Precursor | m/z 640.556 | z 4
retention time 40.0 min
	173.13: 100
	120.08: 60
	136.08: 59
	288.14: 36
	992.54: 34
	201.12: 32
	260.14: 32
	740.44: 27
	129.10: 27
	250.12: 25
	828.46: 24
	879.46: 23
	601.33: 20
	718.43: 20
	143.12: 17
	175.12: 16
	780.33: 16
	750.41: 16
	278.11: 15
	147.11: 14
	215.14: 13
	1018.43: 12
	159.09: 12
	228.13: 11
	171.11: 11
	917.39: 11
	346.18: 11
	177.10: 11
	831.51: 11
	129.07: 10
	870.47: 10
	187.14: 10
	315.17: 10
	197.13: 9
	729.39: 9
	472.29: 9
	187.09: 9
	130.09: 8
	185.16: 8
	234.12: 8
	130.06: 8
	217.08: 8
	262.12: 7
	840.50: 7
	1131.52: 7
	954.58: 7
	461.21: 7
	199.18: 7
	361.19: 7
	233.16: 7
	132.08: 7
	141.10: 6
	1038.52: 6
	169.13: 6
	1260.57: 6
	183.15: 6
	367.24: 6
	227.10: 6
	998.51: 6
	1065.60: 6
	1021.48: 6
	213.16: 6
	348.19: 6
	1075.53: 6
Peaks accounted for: y1 +R 175.12 | y3 +NG 346.18 | y4 +D 461.21 | y7 +GFD 780.33 | y8 +H 917.39 | y9 +T 1018.43 | y10 +I 1131.52 | y11 +E 1260.57 | b2 +SL 201.12 | b3 +N 315.17 | a2 173.13 | internal-GGI 228.13 | internal-YGG 278.11 | internal-GMV 288.14 | imm F 120.08 | imm Y 136.08
Likeliest peptide: SLNYGGIGMVIGHEITHGFDDNGR
How sure: fairly high
Other possibilities: none in contention
Molecular formula: C110H167N33O36S; Calculated mass: 2558.1972 Da; Bond coverage: 10 of 23; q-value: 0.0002; Protein match: Neprilysin (MME, A0A8V0XAX6); Protein's organism: Gallus gallus; Residues whose order the peaks leave open: S1-L2, Y4-H13, G18-D20, N22-G23

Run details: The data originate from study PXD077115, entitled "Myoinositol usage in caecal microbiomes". Sample species: Gallus gallus. Sample conditions: material: enrichment culture cell pellet from caecal digesta; treatment: 13C-labelled myo-inositol, 1 mM; dose: 1 mM; time: 8 hour incubation; medium: anaerobic minimal medium, 39 °C. Enzyme: trypsin. Measured on Q Exactive HF (HCD).